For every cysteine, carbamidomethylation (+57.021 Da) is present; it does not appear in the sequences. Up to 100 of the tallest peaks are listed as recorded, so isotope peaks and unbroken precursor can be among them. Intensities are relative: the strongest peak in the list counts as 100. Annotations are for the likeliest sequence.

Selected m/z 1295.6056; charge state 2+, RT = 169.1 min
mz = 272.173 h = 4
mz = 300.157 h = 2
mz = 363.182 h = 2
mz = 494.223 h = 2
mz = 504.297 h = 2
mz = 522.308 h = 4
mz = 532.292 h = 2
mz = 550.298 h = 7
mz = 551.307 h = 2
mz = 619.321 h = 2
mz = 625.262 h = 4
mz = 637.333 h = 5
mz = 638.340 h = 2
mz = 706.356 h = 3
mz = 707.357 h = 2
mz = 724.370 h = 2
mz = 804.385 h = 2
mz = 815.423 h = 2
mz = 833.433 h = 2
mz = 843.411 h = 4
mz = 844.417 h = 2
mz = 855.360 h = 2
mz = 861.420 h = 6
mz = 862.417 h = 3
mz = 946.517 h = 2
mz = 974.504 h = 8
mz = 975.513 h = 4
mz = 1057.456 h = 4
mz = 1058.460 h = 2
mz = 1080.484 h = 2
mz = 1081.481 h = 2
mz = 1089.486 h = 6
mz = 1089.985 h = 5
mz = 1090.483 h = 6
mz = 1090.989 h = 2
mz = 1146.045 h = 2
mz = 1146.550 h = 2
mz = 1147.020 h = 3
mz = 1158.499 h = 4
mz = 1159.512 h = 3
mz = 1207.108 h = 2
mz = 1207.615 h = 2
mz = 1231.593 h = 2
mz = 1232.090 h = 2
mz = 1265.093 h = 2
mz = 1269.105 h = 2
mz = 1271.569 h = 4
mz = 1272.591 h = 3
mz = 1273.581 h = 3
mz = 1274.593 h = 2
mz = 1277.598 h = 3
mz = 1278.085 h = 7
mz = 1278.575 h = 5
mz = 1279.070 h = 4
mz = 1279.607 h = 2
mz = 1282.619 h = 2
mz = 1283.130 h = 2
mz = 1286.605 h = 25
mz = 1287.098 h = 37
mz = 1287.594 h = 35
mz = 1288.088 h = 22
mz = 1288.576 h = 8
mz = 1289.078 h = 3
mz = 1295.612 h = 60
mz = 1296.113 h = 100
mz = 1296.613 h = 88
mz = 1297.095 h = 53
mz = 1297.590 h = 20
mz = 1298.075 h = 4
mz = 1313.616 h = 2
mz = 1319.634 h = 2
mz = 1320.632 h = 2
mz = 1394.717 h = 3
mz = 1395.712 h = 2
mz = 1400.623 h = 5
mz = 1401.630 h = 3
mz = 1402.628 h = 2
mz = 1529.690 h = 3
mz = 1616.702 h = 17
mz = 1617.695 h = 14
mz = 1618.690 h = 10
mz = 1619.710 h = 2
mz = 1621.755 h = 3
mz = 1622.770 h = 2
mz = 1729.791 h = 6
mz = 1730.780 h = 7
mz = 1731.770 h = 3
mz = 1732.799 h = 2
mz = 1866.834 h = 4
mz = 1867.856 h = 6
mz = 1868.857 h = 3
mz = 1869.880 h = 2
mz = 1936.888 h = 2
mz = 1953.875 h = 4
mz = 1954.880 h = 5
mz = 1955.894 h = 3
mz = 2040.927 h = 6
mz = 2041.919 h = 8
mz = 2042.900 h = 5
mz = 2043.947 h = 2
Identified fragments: 363.182: y3, 494.223: y4, 625.262: y5, 855.360: y7, 1057.456: y9, 1158.499: y10, 1271.569: y11, 1400.623: y12, 1529.690: y13, 1616.702: y14, 1729.791: y15, 1866.834: y16, 1953.875: y17, 2040.927: y18, 1089.486: y19^2+, 1146.045: y20^2+, 300.157: b3, 550.298: b5, 637.333: b6, 724.370: b7, 861.420: b8, 974.504: b9, 1319.634: b12, 1936.888: y17-NH3, 1080.484: y19-H2O^2+, 532.292: b5-H2O, 619.321: b6-H2O, 706.356: b7-H2O, 843.411: b8-H2O, 522.308: a5, 833.433: a8, 946.517: a9, 1286.605: p-H2O^2+, 1295.612: p^2+, 551.307: b5 M+1, 638.340: b6 M+1, 707.357: b7-H2O M+1, 844.417: b8-H2O M+1, 862.417: b8 M+1, 975.513: b9 M+1, 1058.460: y9 M+1, 1089.985: y19^2+ M+1, 1090.483: y19^2+ M+2, 1090.989: y19^2+ M+3, 1146.550: y20^2+ M+1, 1159.512: y10 M+1, 1287.098: p-H2O^2+ M+1, 1287.594: p-H2O^2+ M+2, 1288.088: p-H2O^2+ M+3, 1296.113: p^2+ M+1, 1296.613: p^2+ M+2, 1320.632: b12 M+1, 1401.630: y12 M+1, 1402.628: y12 M+2, 1617.695: y14 M+1, 1618.690: y14 M+2, 1730.780: y15 M+1, 1731.770: y15 M+2, 1954.880: y17 M+1, 1955.894: y17 M+2, 2041.919: y18 M+1
Plausible peptides:
1. EGLLHSSHISEELTTTTEMMMGR, probability 99%
Mods: none | Formula: C106H176N30O39S3 | Monoisotopic mass: 2589.1873 Da | Error: +3.6 ppm | Matched intensity: 77% | Source protein: Beta-parvin (PARVB, Q9HBI1) | Residues: 214-236 | Organism: Homo sapiens | Residues the ladder does not order: E1-L3, T17-E18, M21-R23

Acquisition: Material from Homo sapiens was analysed. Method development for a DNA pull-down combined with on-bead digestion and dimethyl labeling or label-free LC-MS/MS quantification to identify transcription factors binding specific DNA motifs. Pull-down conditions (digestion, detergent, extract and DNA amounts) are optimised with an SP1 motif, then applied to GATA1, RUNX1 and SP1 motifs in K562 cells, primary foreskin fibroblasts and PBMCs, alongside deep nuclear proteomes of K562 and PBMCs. Sample conditions: material: peripheral blood mononuclear cell nuclear extract; treatment: none (nuclear proteome); extract: nuclear extract, FASP digest; method: label-free, SAX fractionation; fraction: SAX pH 3. Enzyme used for proteolysis: trypsin. Fragmented by HCD.